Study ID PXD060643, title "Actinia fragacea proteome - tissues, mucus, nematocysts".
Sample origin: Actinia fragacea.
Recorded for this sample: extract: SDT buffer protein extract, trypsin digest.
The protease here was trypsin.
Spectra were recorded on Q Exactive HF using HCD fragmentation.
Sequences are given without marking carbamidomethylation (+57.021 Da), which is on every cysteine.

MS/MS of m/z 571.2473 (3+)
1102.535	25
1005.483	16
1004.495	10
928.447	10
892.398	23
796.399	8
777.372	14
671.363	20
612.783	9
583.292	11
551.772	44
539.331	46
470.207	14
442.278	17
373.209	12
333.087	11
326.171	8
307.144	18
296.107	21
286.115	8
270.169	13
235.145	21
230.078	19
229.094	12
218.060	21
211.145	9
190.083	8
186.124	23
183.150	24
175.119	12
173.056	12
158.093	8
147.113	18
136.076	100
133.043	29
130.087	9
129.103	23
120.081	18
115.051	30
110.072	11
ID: GGDGCYPLDGHLYCK, probability 0.99
Formula: C73H106N20O24S2 | Monoisotopic mass: 1710.7130 Da | Precursor error: +4.1 ppm | Backbone bonds with an ion: 10 of 14 | Source protein: Zyxin (LOC116286839, A0A6P8H1K7) | Order taken from the database: G4-Y6, G10-H11
Interpreted peaks: 147.113: y1 +K, 307.144: y2 +C, 470.207: y3 +Y, 583.292: y4 +L, 777.372: y6 +GH, 892.398: y7 +D, 1005.483: y8 +L, 1102.535: y9 +P, 551.772: y9^2+, 115.051: b2 +GG, 230.078: b3 +D, 129.103: y1-H2O, 130.087: y1-NH3, 173.056: internal GD, 183.150: internal PL-CO, 211.145: internal PL, 218.060: internal GC, 326.171: internal PLD, 333.087: internal DGC, 110.072: immonium H, 133.043: immonium C(cam), 136.076: immonium Y